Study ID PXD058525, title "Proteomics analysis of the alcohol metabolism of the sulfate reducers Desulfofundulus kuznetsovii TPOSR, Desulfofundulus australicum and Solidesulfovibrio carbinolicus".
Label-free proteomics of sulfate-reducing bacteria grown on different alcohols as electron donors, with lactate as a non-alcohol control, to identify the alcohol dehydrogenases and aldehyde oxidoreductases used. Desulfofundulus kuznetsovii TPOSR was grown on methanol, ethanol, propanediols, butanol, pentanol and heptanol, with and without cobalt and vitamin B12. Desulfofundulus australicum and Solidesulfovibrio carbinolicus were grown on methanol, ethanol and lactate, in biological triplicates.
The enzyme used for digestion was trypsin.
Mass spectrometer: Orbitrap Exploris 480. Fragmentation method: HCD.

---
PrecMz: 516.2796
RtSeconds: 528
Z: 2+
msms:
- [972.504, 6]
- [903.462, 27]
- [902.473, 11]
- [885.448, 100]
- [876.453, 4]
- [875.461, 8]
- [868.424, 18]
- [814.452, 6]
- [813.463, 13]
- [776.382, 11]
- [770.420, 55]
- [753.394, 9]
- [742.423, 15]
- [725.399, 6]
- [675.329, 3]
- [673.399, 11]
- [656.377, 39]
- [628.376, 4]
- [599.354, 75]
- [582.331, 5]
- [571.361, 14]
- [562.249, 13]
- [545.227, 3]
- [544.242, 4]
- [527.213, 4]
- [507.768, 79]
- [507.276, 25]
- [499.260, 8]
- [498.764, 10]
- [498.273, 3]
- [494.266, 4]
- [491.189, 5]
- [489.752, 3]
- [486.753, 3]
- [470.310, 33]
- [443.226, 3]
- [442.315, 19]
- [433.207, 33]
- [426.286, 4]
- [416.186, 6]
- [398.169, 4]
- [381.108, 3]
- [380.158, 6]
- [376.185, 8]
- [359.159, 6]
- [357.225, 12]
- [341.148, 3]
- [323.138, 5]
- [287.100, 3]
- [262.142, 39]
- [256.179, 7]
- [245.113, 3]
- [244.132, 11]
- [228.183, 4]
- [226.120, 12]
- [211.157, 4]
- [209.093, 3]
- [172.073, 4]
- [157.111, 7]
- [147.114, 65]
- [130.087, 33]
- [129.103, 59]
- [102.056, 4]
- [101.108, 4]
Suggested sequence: RVTIEGNDK (prob. 0.99)
Mods: none | Elemental formula: C42H74N14O16 | Monoisotopic mass: 1030.5407 Da | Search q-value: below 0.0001 | Source protein: Outer membrane protein assembly factor BamA (bamA, A0A4P6HHS7) | Protein positions: 488-496 | Order not fixed by the main ion series: R1-V2
Identified fragments: imm(K) = 101.108, imm(E) = 102.056, y1-H2O = 129.103, y1-NH3 = 130.087, y1 = 147.114, internal GN = 172.073, a2 = 228.183, y2-H2O = 244.132, y2-NH3 = 245.113, b2 = 256.179, y2 = 262.142, internal GND = 287.100, b3 = 357.225, y3-NH3 = 359.159, y3 = 376.185, y4 = 433.207, a4 = 442.315, b8^2 = 443.226, b4 = 470.310, prec-H2O^2 = 507.276, prec-NH3^2 = 507.768, y5-H2O = 544.242, y5-NH3 = 545.227, y5 = 562.249, a5 = 571.361, b5-NH3 = 582.331, b5 = 599.354, a6 = 628.376, b6 = 656.377, y6 = 675.329, a7 = 742.423, b7-NH3 = 753.394, b7 = 770.420, y7 = 776.382, b8-NH3 = 868.424, b8 = 885.448